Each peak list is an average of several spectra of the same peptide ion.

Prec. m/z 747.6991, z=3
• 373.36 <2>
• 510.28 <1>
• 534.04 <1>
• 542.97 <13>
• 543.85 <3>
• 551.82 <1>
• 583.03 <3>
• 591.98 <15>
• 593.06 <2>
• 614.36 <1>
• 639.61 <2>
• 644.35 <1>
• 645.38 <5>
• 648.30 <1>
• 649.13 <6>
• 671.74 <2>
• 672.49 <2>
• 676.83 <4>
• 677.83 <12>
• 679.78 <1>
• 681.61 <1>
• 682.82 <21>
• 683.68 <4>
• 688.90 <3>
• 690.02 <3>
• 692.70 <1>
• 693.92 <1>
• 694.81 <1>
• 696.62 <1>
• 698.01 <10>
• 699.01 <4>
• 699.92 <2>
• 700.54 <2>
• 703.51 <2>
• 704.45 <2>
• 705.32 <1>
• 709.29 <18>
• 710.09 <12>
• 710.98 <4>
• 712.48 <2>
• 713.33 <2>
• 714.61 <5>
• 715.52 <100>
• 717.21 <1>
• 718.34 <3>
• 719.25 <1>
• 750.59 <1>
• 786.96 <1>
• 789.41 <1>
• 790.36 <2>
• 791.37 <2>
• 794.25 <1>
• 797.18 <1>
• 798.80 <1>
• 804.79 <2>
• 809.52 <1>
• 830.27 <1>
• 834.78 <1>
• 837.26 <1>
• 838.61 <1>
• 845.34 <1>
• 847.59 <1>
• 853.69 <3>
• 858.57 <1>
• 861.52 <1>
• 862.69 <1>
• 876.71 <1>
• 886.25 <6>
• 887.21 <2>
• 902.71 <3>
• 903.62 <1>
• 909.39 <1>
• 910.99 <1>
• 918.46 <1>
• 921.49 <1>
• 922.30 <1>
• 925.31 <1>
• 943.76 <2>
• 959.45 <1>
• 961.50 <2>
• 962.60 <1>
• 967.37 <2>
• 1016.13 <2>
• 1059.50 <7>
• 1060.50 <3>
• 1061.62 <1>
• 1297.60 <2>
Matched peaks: y3 +PTR = 373.36, y9++ = 591.98, y11++ +PD = 698.01, y14++ +KNS(ph) = 902.71, y16+++ +NI = 677.83, b9 = 1059.50, y9-H3PO4++ = 542.97, y11-H2O++ = 688.90, y14-H3PO4++ = 853.69, b15-H3PO4++ = 886.25, prec-H3PO4+++ = 715.52, b9 M+1 = 1060.50
Assignment: LPNIKNS(ph)PDYPILRS(ph)PTR (95%)
Chemical formula: C93H155N27O33P2 | Calculated mass: 2240.0756 Da | Bonds covered: 5 of 17

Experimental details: Species: Plasmodium falciparum. Ions fragmented via CID. Fragments were measured at unit resolution, so match them within 0.5 m/z.